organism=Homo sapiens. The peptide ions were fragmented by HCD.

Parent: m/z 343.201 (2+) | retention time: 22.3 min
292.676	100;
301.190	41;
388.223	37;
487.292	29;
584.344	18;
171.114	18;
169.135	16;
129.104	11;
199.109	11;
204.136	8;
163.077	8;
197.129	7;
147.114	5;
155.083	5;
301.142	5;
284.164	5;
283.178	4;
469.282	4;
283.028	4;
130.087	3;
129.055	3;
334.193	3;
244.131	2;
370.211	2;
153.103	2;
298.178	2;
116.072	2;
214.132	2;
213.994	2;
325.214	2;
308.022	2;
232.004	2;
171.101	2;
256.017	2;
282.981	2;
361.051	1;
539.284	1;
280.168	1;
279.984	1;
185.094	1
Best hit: TPVSPGK
Chance of being right: 99%
Modifications: none
Chemical formula: C30H52N8O10
Matched intensity: 89%
Bonds covered: 6 of 6
Source protein: Cas scaffolding protein family member 4 (CASS4, Q9NQ75)
Location: 246-252
Matched peaks: y(1)-H2O+ = 129.104, y(1)-NH3+ = 130.087, y(1)+ = 147.114, int. PG = 155.083, int. PV-CO = 169.135, a(2)+ = 171.114, int. SP = 185.094, int. PV = 197.129, b(2)+ = 199.109, y(2)+ = 204.136, b(3)-H2O+ = 280.168, y(3)-H2O+ = 283.178, y(3)-NH3+ = 284.164, y(6)++ = 292.676, b(3)+ = 298.178, y(3)+ = 301.190, precursor-H2O++ = 334.193, y(4)-H2O+ = 370.211, y(4)+ = 388.223, y(5)-H2O+ = 469.282, y(5)+ = 487.292, b(6)+ = 539.284, y(6)+ = 584.344